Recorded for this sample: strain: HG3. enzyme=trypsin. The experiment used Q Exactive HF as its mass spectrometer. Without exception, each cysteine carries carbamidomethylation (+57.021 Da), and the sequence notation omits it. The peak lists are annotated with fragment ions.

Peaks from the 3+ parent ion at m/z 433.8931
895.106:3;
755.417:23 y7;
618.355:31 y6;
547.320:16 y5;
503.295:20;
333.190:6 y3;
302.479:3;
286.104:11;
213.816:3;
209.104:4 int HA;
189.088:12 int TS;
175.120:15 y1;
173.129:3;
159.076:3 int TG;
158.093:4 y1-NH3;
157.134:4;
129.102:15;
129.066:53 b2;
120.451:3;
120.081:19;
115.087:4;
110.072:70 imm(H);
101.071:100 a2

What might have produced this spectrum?
GADTSLHAITGTR
Confidence in the match: high, 99%